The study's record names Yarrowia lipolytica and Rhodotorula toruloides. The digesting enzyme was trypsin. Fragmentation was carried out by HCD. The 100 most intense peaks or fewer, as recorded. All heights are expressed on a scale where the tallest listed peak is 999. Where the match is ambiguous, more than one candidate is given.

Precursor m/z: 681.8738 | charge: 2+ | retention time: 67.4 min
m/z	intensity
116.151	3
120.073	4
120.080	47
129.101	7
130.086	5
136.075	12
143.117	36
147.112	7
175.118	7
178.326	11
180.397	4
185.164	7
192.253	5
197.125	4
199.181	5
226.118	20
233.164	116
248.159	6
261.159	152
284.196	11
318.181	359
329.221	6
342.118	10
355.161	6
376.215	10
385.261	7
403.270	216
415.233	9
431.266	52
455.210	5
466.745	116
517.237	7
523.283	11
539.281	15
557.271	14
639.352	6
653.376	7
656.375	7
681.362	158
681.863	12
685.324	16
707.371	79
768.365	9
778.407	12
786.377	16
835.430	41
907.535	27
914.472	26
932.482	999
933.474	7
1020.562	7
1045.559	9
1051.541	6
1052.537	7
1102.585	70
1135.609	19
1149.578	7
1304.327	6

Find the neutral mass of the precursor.
Computed: 1361.733 Da. Method: (m/z − 1.00728) × 2.

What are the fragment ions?
y1 = 147.11 | y2 = 248.16 | y4 = 376.22 | y5 = 539.28 | y7 = 707.37 | y8 = 778.41 | y9 = 835.43 | y10 = 932.48 | y10++ = 466.75 | y11 = 1045.56 | y11++ = 523.28 | y12 = 1102.59 | b2 = 261.16 | b3 = 318.18 | b4 = 431.27 | b7 = 656.38 | y1-H2O = 129.10 | y1-NH3 = 130.09 | y10-H2O = 914.47 | a2 = 233.16 | a4 = 403.27 | int PGA = 226.12 | int LGI = 284.20 | int PGAPAY = 557.27 | imm(F) = 120.08 | imm(Y) = 136.08

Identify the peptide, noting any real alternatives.
FLGIPGAPAYGATK (0.99)

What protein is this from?
Short-chain dehydrogenase/reductase SDR family protein (Rt10032_c02g0853, A0A511KA55, Rhodotorula toruloides), residues 197 to 210; number of other genes with the same peptide: 1.

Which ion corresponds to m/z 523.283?
m/z 523.283 is y11++: the last 11 residues (IPGAPAYGATK), charge 2+.

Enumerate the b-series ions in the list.
b2, b3, b4 and b7.

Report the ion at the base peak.
The peak at m/z 932.482 is the ion y10, which here means the last 10 residues (PGAPAYGATK), charge 1+.